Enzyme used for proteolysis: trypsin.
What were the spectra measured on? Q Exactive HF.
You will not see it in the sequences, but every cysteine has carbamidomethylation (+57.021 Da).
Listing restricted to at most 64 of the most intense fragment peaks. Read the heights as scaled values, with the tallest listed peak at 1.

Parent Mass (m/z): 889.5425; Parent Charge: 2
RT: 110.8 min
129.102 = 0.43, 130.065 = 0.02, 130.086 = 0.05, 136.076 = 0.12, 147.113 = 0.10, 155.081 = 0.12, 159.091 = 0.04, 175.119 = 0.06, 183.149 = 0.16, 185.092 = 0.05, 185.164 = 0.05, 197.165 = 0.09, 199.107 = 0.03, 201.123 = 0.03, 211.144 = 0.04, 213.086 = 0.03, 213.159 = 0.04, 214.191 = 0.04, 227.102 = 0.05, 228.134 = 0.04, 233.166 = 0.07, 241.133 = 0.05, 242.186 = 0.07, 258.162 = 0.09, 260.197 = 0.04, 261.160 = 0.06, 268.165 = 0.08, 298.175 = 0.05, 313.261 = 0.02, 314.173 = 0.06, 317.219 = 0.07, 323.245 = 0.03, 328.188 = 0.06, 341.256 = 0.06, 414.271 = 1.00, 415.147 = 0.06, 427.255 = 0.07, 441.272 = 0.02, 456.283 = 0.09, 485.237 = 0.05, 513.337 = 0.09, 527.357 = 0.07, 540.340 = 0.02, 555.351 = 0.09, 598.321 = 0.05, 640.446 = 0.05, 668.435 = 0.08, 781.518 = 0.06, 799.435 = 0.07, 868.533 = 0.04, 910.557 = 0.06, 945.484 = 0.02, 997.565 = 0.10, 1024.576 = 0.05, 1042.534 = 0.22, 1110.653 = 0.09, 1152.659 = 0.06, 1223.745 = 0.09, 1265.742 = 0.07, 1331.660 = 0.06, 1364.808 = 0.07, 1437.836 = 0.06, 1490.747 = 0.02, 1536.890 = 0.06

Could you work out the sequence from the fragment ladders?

For precursor m/z 889.5425 and charge 2+: neutral mass 1777.070 Da.

y-ion ladder, read starting at the C-terminus, from H2O plus a proton (19.018):
y1 147.113: +128.095 = K
y2 260.197: +113.084 = L/I
y3 317.219: +57.022 = G
y4 414.271: +97.052 = P
y5 513.337: +99.066 = V
y? 868.533: +355.196 = residues not identified by this step
y? 997.565: +129.032 = E
y? 1110.653: +113.088 = L/I
y? 1223.745: +113.092 = L/I
y? 1437.836: +214.091 = possibly D + V (order not shown)
y? 1536.890: +99.054 = V
MH+ - last y ion: 241.19 = possibly K + L/I (order not shown)

The b series goes from the N-terminus, and its starting value is a proton (1.007):
b2 242.186: +241.179 = possibly K + L/I (order not shown)
b3 341.256: +99.070 = V
b4 456.283: +115.027 = D
b5 555.351: +99.068 = V
b6 668.435: +113.084 = L/I
b7 781.518: +113.083 = L/I
b8 910.557: +129.039 = E
b10 1152.659: +242.102 = possibly N + Q (order not shown)
b11 1265.742: +113.083 = L/I
b12 1364.808: +99.066 = V

Together the steps give [241.179 Da]VDVLLE[242.102 Da]LVPGLK, with each open stretch written as its mass. L is written for L/I.

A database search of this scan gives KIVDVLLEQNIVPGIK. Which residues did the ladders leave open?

The gap of 241.179 is KI, calculated 241.179.
The gap of 242.102 is QN, calculated 242.102.
The peptide's calculated mass is 1777.071 Da.

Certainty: high, 99%
Ion assignments: [(414.271, "y4"), (129.102, "y1-H2O"), (155.081, "int(PG)"), (997.565, "y9"), (147.113, "y1"), (513.337, "y5"), (1110.653, "y10"), (456.283, "b4"), (555.351, "b5"), (1223.745, "y11"), (268.165, "int(PGI)"), (668.435, "b6"), (1364.808, "b12"), (1265.742, "b11"), (527.357, "a5"), (317.219, "y3"), (242.186, "b2"), (427.255, "int(IVDV)"), (781.518, "b7"), (910.557, "b8"), (314.173, "int(VDV)"), (341.256, "b3"), (328.188, "int(IVD)"), (1437.836, "y13"), (1152.659, "b10"), (1536.890, "y14"), (130.086, "y1-NH3"), (185.164, "int(IV-CO)"), (485.237, "int(LEQN)"), (228.134, "int(NI)"), (260.197, "y2"), (214.191, "a2"), (213.159, "int(IV)"), (868.533, "y8"), (323.245, "b3-H2O"), (441.272, "int(DVLL)"), (313.261, "a3")]